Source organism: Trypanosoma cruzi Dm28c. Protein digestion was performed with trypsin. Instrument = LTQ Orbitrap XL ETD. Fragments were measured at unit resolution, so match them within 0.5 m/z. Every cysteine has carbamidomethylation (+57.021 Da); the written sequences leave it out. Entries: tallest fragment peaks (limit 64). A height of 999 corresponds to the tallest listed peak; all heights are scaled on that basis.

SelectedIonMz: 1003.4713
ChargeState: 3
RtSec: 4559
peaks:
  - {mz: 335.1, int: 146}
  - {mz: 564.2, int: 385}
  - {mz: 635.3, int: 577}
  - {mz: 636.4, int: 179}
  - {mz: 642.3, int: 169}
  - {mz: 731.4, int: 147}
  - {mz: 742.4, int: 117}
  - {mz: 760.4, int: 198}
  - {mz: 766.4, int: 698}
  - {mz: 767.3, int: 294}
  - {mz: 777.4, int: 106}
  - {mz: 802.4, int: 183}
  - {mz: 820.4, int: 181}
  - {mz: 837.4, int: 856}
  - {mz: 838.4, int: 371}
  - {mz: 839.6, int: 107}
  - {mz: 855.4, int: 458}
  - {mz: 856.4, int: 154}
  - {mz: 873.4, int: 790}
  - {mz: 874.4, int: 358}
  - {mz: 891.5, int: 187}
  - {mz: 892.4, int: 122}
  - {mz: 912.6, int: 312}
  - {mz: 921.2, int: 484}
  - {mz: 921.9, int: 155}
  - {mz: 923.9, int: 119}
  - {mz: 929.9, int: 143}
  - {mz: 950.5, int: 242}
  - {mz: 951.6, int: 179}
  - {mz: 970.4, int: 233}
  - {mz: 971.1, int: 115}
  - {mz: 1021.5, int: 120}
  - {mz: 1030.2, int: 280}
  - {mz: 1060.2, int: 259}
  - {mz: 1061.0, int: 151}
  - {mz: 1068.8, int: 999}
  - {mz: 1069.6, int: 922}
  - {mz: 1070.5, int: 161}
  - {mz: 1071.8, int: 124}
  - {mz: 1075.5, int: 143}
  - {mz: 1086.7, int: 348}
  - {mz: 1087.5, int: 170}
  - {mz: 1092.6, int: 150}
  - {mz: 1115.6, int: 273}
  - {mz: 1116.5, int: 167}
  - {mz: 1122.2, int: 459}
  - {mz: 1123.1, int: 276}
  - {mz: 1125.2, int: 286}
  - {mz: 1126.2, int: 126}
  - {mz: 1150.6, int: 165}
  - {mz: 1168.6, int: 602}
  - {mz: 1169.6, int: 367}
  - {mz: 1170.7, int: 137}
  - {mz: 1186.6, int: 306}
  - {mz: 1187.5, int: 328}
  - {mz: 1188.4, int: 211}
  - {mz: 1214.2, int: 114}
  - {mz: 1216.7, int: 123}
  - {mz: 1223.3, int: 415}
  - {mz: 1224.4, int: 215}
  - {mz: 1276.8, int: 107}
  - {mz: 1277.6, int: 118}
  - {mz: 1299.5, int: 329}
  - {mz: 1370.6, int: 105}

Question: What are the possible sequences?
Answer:
1. EETFGPVLPVVPFSTEEEAIAMANDCR (confidence 99%)

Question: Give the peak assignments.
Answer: y2 +CR (335.1) | y5 +AND (635.3) | y6 +M (766.4) | y7 +A (837.4) | y8 +I (950.5) | y9 +A (1021.5) | y19^2 (1068.8) | y20^2 +L (1125.2) | b7 (760.4) | b8 +L (873.4) | b11 +PVV (1168.6) | b17^2 (929.9) | b19^2 +EA (1030.2) | b20^2 +I (1086.7) | b21^2 +A (1122.2) | b22^2 +M (1187.5) | b7-18 (742.4) | b8-18 (855.4) | y4 or b5 (564.2) | y16^2 or b17-18^2 (921.2) | y17^2 or b9 (970.4) | b11-18 or y10 (1150.6) | b23-18^2 or y22-18^2 (1214.2) | y22^2 or b23^2 (1223.3) | y5 13C (636.4) | y6 13C (767.3) | y7 13C (838.4) | b8-18 13C (856.4) | b8 13C (874.4) | y8 13C (951.6) | b11 13C (1169.6)

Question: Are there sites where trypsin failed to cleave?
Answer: No.

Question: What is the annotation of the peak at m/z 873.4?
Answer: The signal at m/z 873.4 is annotated b8: the first 8 residues (EETFGPVL), charge 1+.

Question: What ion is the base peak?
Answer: m/z 1068.8 is assigned as y19^2, that is, the last 19 residues (PVVPFSTEEEAIAMANDCR), charge 2+.